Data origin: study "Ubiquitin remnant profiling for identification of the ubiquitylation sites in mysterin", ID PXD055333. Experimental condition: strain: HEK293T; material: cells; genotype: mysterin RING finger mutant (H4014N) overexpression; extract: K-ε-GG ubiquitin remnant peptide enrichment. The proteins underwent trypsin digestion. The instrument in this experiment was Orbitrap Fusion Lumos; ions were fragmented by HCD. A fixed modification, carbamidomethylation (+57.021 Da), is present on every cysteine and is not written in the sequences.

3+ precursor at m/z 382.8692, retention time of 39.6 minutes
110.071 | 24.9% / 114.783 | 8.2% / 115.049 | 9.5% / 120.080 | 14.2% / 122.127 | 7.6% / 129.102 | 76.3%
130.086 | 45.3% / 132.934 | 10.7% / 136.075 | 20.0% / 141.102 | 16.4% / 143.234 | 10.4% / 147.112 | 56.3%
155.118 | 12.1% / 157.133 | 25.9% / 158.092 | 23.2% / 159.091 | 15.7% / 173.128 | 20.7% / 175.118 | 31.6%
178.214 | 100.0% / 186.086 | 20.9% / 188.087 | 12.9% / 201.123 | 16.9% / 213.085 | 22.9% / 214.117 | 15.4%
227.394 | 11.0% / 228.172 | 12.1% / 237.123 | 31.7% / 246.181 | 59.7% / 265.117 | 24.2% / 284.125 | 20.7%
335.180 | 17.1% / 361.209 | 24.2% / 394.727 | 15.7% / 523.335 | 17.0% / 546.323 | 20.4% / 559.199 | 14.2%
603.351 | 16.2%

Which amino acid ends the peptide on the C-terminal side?
Lysine, i.e. K.

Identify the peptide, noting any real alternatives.
* NAINMK[GG]DVK, probability 0.99

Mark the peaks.
147.11 y1, 246.18 y2, 361.21 y3, 603.35 y4, 186.09 b2, 129.10 y1-H2O, 130.09 y1-NH3, 228.17 y2-H2O, 158.09 a2

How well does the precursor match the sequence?
Calculation gives m/z 382.8694, hence an error of -0.5 ppm.

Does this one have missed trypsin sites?
None present.

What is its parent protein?
Synaptotagmin-1 (SYT1, P21579), residues 100 to 108.